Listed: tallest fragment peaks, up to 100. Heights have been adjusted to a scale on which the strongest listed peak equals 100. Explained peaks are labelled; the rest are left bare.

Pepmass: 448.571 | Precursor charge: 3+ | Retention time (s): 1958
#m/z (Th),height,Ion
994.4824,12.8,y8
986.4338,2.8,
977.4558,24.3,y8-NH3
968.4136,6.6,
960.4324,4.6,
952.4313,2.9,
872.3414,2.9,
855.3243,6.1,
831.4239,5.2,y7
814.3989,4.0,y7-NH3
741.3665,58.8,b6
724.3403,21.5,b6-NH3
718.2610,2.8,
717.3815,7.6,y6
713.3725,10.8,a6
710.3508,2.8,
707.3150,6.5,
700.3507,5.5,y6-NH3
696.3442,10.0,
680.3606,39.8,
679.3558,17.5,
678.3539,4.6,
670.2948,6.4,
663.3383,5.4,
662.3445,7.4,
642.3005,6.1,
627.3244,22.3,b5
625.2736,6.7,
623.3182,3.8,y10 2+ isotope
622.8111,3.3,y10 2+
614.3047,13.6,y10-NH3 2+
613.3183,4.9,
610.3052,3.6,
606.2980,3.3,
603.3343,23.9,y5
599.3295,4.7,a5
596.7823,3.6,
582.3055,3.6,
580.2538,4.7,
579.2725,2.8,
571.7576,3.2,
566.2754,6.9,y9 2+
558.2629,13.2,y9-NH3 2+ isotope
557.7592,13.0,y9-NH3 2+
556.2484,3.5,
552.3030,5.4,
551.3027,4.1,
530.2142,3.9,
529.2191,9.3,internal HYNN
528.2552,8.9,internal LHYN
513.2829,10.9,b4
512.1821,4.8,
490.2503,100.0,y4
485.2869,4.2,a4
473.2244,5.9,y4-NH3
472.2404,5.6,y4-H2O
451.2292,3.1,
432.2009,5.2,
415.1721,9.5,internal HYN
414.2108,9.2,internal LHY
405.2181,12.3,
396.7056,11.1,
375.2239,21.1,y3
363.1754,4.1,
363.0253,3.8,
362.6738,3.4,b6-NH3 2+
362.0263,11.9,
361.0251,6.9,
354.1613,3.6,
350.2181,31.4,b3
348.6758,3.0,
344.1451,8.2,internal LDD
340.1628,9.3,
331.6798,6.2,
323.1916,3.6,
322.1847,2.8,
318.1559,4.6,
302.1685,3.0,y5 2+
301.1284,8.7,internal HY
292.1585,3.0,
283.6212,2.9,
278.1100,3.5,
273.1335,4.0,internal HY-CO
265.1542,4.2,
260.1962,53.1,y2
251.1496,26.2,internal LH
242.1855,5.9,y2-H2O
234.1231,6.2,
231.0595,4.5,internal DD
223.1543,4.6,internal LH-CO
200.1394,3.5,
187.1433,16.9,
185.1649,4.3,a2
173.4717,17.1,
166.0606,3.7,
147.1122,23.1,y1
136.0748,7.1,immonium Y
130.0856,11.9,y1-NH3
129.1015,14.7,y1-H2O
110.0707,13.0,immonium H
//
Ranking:
1) VLHYNNLDDLK (confidence 99%)
Modifications: none
Chemical formula: C60H94N16O19
Calculated monoisotopic mass: 1342.6881 Da
Matched intensity: 66%
Bond coverage: 10 of 10
From protein: Ornithine aminotransferase (car2, B6JVS7)

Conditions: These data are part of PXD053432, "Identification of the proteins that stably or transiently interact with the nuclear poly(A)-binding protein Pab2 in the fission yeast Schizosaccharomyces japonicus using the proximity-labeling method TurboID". Derived from Schizosaccharomyces japonicus. Recorded for this sample: material: vegetative cells; genotype: Pab2-TurboID fusion; treatment: bait: Pab2-TurboID proximity labeling; extract: streptavidin enrichment of biotinylated proteins. Digestion protease: trypsin. Fragment spectra were generated by HCD and measured on Orbitrap Fusion.